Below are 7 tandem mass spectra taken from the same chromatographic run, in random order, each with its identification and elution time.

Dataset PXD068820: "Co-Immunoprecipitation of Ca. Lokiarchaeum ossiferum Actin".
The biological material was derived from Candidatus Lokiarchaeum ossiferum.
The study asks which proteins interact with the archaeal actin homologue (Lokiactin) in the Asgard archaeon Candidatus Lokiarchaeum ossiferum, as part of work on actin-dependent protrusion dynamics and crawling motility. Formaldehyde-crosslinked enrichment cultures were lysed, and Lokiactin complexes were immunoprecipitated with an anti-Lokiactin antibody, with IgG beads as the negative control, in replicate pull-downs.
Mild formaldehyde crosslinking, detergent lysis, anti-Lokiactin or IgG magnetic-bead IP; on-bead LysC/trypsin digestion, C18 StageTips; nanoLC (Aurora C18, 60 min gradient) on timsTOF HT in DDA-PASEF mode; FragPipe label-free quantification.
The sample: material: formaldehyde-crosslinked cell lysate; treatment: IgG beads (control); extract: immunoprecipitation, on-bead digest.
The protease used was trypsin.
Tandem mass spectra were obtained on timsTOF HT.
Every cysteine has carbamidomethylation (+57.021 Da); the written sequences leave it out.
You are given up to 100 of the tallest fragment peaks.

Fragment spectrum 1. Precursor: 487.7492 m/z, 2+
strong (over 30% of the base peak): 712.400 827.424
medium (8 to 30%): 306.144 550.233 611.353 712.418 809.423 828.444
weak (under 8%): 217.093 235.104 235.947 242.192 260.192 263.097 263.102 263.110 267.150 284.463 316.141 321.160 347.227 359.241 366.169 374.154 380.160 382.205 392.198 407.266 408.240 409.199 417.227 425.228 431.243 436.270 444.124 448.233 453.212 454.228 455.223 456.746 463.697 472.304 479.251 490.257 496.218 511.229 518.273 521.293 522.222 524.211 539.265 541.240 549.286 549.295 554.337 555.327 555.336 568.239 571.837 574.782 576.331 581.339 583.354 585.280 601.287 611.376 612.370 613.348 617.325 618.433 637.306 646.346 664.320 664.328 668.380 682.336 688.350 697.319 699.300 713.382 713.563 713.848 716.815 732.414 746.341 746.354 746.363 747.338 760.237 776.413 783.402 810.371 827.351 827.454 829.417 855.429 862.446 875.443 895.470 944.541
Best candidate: FDTGFFIK - very high, 99%
Ions assigned: 235.104: a2, 260.192: y2, 263.102: b2, 306.144: int TGF, 407.266: y3, 453.212: int TGFF, 550.233: b5-H2O, 554.337: y4, 568.239: b5, 611.353: y5, 712.400: y6, 809.423: y7-H2O, 810.371: b7-H2O, 827.424: y7
Recorded at 48.8 min

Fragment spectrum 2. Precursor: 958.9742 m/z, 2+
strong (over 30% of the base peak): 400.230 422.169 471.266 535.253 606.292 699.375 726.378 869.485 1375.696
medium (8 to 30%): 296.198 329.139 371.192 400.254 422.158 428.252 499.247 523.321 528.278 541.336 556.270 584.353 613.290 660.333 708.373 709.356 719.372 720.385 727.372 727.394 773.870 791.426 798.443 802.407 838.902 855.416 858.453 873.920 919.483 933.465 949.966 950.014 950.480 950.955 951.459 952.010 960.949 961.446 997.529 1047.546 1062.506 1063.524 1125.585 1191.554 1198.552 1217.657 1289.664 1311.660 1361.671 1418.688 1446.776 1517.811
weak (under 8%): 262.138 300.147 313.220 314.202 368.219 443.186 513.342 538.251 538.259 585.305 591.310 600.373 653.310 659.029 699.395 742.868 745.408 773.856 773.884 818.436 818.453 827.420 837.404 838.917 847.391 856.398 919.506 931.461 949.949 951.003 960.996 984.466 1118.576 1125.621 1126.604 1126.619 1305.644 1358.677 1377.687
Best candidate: GIAEQGGLEEDVIALCDK - very high, 99%
Ions assigned: 262.138: y2, 371.192: b4, 422.169: y3, 499.247: b5, 528.278: a6, 535.253: y4, 538.259: b6-H2O, 556.270: b6, 606.292: y5, 613.290: b7, 708.373: b8-H2O, 709.356: b8-NH3, 719.372: y6, 726.378: b8, 773.870: y14²⁺, 818.436: y7, 827.420: a9, 837.404: b9-H2O, 855.416: b9, 873.920: y16²⁺, 933.465: y8, 949.966: parent-H2O²⁺, 984.466: b10, 1062.506: y9, 1191.554: y10, 1198.552: b12, 1311.660: b13, 1361.671: y12, 1418.688: y13
Further peaks fit a co-eluting peptide: ISLGGISYQQAVDIAPQR/2 at m/z 958.52, with 400.230: y3, 428.252: b5, 471.266: y4, 584.353: y5, 699.375: y6, 791.426: b8, 798.443: y7, 869.485: y8, 919.483: b9, 1047.546: b10, 1118.576: b11, 1375.696: y12
Recorded at 49.5 min

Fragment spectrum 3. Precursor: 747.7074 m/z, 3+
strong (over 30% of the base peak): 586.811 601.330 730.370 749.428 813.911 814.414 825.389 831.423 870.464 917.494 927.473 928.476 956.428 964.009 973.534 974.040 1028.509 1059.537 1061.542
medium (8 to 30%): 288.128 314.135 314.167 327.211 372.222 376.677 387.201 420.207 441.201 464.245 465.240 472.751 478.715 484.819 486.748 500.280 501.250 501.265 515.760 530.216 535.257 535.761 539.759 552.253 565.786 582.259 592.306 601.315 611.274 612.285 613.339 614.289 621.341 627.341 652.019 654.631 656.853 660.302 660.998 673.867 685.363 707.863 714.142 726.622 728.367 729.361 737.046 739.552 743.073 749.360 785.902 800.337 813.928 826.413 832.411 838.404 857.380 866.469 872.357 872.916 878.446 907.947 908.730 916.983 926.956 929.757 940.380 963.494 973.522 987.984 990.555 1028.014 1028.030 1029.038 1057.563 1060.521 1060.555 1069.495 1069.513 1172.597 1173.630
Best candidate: SLHFEPNMIIDLTETQPQK - very high, 99%
Ions assigned: 372.222: y3, 464.245: y8-NH3²⁺, 472.751: y8²⁺, 478.715: b8²⁺, 500.280: y4, 535.257: b9²⁺, 586.811: y10²⁺, 601.330: y5, 614.289: b5, 730.370: y6, 814.414: y14²⁺, 825.389: b7, 831.423: y7, 926.956: b16-NH3²⁺, 927.473: y8-NH3, 928.476: y8-NH3+i, 956.428: b8, 1059.537: y9, 1069.513: b9, 1172.597: y10
Recorded at 56.4 min

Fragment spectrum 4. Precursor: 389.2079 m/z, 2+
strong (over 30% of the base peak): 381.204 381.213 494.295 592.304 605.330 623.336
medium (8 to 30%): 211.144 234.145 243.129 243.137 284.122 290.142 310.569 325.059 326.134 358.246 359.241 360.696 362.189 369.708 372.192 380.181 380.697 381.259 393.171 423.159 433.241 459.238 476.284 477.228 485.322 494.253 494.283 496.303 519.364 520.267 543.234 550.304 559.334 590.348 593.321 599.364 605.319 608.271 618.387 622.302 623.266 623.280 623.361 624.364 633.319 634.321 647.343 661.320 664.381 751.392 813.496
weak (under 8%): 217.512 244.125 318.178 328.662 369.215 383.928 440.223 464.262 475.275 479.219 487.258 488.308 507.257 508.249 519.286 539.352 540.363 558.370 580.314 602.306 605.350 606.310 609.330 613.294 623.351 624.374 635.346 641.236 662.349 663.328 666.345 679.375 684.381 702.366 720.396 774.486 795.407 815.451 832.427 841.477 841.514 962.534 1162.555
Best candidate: GPEIFSK - very high, 98%
Ions assigned: 234.145: y2, 284.122: b3, 360.696: y6²⁺, 380.697: parent-NH3²⁺, 381.213: y3, 476.284: y4-H2O, 494.295: y4, 605.330: y5-H2O, 606.310: y5-NH3, 613.294: b6-H2O, 623.336: y5, 720.396: y6
Recorded at 27.8 min

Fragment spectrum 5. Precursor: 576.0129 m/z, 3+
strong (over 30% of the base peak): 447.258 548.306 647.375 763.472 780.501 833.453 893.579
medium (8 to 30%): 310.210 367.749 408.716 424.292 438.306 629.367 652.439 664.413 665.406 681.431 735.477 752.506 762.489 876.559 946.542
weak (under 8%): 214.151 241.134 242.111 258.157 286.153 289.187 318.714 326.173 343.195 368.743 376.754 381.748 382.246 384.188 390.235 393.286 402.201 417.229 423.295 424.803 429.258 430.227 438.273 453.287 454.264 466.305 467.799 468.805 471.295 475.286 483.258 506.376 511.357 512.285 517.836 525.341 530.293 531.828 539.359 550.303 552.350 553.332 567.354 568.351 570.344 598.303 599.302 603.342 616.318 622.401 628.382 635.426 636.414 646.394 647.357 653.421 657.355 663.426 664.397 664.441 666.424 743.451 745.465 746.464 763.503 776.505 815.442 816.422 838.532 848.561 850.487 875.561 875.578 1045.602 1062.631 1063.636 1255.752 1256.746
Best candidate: QITKPLVIWVTGTAAK - very high, 99%
Ions assigned: 214.151: a2, 289.187: y3, 326.173: b3-NH3, 343.195: b3, 381.748: b7-H2O²⁺, 382.246: b7-NH3²⁺, 390.235: y4, 408.716: y8-NH3²⁺, 417.229: y8²⁺, 423.295: int PLVI, 430.227: y5-NH3, 438.306: int KPLV, 447.258: y5, 453.287: b4-H2O, 454.264: b4-NH3, 471.295: b4, 530.293: y6-H2O, 531.828: b9-NH3²⁺, 548.306: y6, 568.351: b5, 570.344: parent-NH3³⁺, 628.382: y12²⁺, 629.367: y7-H2O, 647.375: y7, 663.426: b6-H2O, 664.397: b6-NH3, 681.431: b6, 752.506: a7, 762.489: b7-H2O, 763.472: b7-NH3, 780.501: b7, 815.442: y8-H2O, 816.422: y8-NH3, 833.453: y8, 875.578: b8-H2O, 876.559: b8-NH3, 893.579: b8, 946.542: y9, 1045.602: y10, 1062.631: b9-NH3, 1063.636: b9-NH3+i, 1255.752: y12, 1256.746: y12+i
Recorded at 48.5 min

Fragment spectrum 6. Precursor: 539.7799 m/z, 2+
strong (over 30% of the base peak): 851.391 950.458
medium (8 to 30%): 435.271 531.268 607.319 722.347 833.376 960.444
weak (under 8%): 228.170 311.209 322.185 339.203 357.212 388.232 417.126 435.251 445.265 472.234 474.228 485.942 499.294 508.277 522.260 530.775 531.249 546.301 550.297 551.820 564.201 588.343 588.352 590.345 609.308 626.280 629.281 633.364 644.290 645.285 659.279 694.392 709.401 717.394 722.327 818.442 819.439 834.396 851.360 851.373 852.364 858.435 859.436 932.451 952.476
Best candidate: KVEDGDLFR - very high, 99%
Ions assigned: 228.170: b2, 322.185: y2, 339.203: b3-H2O, 357.212: b3, 417.126: int EDGD, 435.271: y3, 472.234: b4, 530.775: parent-H2O²⁺, 531.268: parent-NH3²⁺, 550.297: y4, 607.319: y5, 626.280: b6-H2O, 644.290: b6, 722.347: y6, 833.376: y7-H2O, 851.391: y7, 932.451: y8-H2O, 950.458: y8
Recorded at 28.6 min

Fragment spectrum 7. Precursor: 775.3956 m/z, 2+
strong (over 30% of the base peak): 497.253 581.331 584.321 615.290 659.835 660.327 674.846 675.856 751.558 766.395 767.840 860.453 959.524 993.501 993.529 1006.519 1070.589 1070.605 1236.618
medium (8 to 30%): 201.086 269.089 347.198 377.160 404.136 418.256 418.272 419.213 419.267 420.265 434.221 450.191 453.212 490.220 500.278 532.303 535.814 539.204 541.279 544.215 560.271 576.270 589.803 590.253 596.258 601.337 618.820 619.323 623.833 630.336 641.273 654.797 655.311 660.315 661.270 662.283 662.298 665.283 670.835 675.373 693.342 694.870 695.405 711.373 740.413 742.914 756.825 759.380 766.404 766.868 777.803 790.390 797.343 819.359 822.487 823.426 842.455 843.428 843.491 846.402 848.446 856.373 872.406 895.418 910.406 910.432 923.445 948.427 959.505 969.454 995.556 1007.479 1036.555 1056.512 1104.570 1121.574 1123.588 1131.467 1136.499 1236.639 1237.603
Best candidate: EAIDQGNQIYTAVK - very high, 99%
Ions assigned: 201.086: b2, 418.272: y4, 581.331: y5, 596.258: b6-H2O, 618.820: y11²⁺, 619.323: y11²⁺+i, 766.395: parent-H2O²⁺, 766.868: parent-NH3²⁺, 822.487: y7, 856.373: b8, 969.454: b9, 993.529: y9, 1104.570: y10-NH3, 1121.574: y10, 1236.618: y11
Recorded at 34.6 min